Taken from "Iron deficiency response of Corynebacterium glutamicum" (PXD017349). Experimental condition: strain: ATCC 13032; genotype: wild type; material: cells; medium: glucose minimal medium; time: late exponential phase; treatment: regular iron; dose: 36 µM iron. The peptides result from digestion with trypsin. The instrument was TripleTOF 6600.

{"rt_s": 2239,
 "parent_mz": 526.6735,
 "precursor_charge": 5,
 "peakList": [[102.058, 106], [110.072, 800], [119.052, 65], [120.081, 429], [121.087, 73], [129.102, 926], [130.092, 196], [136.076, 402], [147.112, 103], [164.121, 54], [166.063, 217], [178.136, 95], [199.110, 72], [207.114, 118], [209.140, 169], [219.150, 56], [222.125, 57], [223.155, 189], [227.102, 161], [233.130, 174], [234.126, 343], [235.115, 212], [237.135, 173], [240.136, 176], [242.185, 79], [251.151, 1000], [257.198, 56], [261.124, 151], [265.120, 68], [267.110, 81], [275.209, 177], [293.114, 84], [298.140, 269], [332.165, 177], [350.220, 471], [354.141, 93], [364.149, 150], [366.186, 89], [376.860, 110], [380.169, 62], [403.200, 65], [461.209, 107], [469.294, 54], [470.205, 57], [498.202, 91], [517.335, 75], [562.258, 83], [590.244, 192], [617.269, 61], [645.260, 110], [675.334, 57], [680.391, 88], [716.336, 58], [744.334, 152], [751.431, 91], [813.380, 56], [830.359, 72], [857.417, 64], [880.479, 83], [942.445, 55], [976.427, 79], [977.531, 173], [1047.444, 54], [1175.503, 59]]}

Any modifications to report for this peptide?
No modification to report.

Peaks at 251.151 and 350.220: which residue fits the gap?
Measured gap 99.069 versus residue mass 99.068: a match to valine (V).

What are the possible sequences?
LHVFSGSEHPYAAQKPEAYEIKK (99%)

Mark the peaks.
110.072 -> immonium H | 120.081 -> immonium F | 121.087 -> immonium F 13C | 129.102 -> y1-H2O | 136.076 -> immonium Y | 147.112 -> y1 | 199.110 -> internal PE-CO | 209.140 -> internal HV-CO | 223.155 -> a2 | 227.102 -> internal PE | 233.130 -> internal PY-CO | 237.135 -> internal HV | 242.185 -> internal IK | 251.151 -> b2 | 257.198 -> y2-H2O | 261.124 -> internal PY | 265.120 -> internal YE-CO | 267.110 -> internal EH | 275.209 -> y2 | 293.114 -> internal YE | 298.140 -> internal PEA | 332.165 -> b9³⁺ | 350.220 -> b3 | 354.141 -> internal SEH | 364.149 -> internal EAY | 403.200 -> internal PYAA | 517.335 -> y4 | 590.244 -> internal PEAYE | 680.391 -> y5 | 751.431 -> y6 | 857.417 -> b8 | 880.479 -> y7 | 977.531 -> y8

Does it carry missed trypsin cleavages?
Total missed: 1 (after K22).